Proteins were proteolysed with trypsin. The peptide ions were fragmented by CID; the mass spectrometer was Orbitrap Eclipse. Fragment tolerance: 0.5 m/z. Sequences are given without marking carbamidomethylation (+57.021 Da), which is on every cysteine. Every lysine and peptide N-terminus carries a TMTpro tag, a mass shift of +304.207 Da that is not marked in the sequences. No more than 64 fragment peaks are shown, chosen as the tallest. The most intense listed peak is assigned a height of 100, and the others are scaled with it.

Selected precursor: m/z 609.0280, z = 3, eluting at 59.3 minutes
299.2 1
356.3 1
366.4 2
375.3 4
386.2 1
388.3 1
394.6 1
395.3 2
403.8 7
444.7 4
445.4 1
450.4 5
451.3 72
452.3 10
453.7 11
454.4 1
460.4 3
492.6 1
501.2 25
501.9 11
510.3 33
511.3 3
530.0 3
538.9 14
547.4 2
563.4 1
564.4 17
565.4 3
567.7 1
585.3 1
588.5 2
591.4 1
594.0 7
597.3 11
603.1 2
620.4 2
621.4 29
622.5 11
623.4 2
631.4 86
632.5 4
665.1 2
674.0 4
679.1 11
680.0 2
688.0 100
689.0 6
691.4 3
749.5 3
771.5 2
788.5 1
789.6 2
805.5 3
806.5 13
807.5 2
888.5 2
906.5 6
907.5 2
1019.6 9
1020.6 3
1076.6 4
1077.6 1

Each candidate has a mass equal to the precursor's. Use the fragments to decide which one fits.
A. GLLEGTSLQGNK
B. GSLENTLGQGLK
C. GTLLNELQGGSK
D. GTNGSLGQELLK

Final answer: B, GSLENTLGQGLK. b and y ions matched: 5 for A, 17 for B, 2 for C and 5 for D.

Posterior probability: 0.99
Ion assignments: {"y(1)": 451.3, "y(2)": 564.4, "y(3)": 621.4, "y(4)": 749.5, "y(4)++": 375.3, "y(5)": 806.5, "y(5)++": 403.8, "y(6)++": 460.4, "b(4)": 691.4, "b(5)": 805.5, "b(6)": 906.5, "b(6)++": 453.7, "b(7)": 1019.6, "b(7)++": 510.3, "b(8)": 1076.6, "b(8)++": 538.9, "b(10)++": 631.4, "b(11)++": 688.0, "b(7)-H2O++": 501.2, "b(9)-H2O++": 594.0, "b(11)-H2O++": 679.1, "y(1) iso1": 452.3, "y(2) iso1": 565.4, "y(3) iso1": 622.5, "y(5) iso1": 807.5, "b(6) iso1": 907.5, "b(8) iso1": 1077.6}